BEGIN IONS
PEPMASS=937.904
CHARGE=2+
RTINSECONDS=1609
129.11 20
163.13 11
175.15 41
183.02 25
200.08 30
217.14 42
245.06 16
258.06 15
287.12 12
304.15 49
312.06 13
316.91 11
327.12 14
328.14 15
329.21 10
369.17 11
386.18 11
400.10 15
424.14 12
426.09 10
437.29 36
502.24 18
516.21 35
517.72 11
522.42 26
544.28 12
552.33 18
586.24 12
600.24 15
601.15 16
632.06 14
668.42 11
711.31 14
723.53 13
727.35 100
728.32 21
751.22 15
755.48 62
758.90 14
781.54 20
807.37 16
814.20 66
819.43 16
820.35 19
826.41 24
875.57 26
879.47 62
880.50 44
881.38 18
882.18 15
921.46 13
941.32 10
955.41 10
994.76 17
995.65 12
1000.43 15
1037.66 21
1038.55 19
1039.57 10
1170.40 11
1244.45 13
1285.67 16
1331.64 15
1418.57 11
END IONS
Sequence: AQEAGSSTSDDVPNPDER, 99%
Elemental formula: C73H115N23O35 | Theoretical neutral mass: 1873.7926 Da | Bonds covered: 12 of 17 | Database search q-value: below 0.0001 | Organism: Mycolicibacterium smegmatis | Order not shown by the fragments: A1-Q2, E3-A4, T8-S9, P13-N14, P15-D16
Labelled peaks: 727.35 y6, 304.15 y2, 175.15 y1, 516.21 y4, 200.08 b2, 183.02 b2-NH3, 826.41 y7, 728.32 y6 iso1, 819.43 b9, 400.10 b4, 1331.64 y12, 312.06 b3-NH3, 1244.45 y11, 287.12 y2-NH3, 544.28 b6, 1418.57 y13, 941.32 y8

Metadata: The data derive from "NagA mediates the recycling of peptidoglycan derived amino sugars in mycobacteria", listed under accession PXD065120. The sample was obtained from Mycolicibacterium smegmatis. Conditions of this sample: material: whole cells; medium: Middlebrook 7H9; time: mid-exponential phase (OD600 0.8); genotype: nagA deletion mutant. For digestion, trypsin was used. Spectra were acquired on Orbitrap Fusion. The fragment scans are low resolution (about ±0.5 m/z).